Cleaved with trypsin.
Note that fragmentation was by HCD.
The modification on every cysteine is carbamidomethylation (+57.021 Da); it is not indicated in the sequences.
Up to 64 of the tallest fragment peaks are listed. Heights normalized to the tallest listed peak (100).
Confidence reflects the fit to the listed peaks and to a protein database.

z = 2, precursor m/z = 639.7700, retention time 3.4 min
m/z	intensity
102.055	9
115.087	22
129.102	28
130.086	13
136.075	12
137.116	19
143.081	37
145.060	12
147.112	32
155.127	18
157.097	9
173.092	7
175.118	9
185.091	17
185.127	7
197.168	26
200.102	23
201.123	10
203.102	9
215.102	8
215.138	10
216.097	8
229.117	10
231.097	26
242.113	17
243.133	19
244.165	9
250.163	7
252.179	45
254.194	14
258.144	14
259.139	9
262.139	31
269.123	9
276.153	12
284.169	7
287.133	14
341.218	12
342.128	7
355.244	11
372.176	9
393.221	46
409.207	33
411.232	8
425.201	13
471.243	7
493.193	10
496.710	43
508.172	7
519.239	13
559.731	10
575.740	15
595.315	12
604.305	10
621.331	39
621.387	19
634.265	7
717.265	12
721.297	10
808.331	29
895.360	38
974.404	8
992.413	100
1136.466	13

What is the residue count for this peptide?
Residues: 13.

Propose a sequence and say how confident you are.
#1 AAGSPSSSDQDEK	90%

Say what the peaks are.
immonium E: 102.055
a2: 115.087
y1-H2O: 129.102
y1-NH3: 130.086
b2: 143.081
y1: 147.112
b3: 200.102
internal AGS: 216.097
internal GSP: 242.113
y2-H2O: 258.144
a4: 259.139
b4-H2O: 269.123
y2: 276.153
b4: 287.133
y9²⁺: 496.710
y4: 519.239
y11-H2O²⁺: 559.731
y5: 634.265
y6: 721.297
y7: 808.331
y8: 895.360
y9-H2O: 974.404
y9: 992.413
y11: 1136.466

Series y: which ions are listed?
y1, y2, y4, y5, y6, y7, y8, y9 and y11.

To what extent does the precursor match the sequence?
By calculation the m/z is 639.7759, which means an error of -9.1 ppm.